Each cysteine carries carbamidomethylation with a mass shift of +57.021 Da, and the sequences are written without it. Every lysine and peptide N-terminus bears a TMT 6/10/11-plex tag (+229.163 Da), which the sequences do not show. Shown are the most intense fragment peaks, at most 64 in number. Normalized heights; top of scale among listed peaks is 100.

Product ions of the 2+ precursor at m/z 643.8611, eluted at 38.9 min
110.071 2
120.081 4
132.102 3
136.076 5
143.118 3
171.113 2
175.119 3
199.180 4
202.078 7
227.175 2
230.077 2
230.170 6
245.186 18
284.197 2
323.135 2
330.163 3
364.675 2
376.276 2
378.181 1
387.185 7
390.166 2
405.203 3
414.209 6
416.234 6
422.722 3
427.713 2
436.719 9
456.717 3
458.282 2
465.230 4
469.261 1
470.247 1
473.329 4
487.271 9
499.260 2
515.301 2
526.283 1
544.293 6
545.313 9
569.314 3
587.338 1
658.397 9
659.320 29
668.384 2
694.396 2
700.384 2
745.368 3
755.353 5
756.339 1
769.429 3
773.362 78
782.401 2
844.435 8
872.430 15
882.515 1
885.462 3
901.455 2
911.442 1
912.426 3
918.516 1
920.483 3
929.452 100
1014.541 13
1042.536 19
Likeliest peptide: GEAGDNVGLLL
Confidence: 99%
Other possibilities: none found
PTMs: only the fixed ones
Formula: C53[13C]4H96N13[15N]O19
Calculated monoisotopic mass: 1285.7081 Da
Precursor mass error: -0.3 ppm
Cleavages seen: 9 of 10
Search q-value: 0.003
Precursor neutral mass: 1285.708 Da
Peptide ends: one end was not made by the enzyme
Stretches of unproven order: G1-E2
Annotation: y1 at 132.102, int. GL-CO at 143.118, int. GL at 171.113, y2-H2O at 227.175, int. DN at 230.077, cleaved tag at 230.170, y2 at 245.186, int. GLL at 284.197, b2 at 416.234, b3-H2O at 469.261, b3 at 487.271, b4-H2O at 526.283, b4 at 544.293, b5 at 659.320, a6 at 745.368, b6-H2O at 755.353, b6-NH3 at 756.339, b6 at 773.362, a7 at 844.435, b7 at 872.430, a8 at 901.455, b8-H2O at 911.442, b8-NH3 at 912.426, b8 at 929.452, a9 at 1014.541, b9 at 1042.536

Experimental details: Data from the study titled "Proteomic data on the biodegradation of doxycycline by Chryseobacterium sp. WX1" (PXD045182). The material is from Chryseobacterium sp. P567. The proteins had been digested by trypsin. Acquisition: HCD on Orbitrap Exploris 480.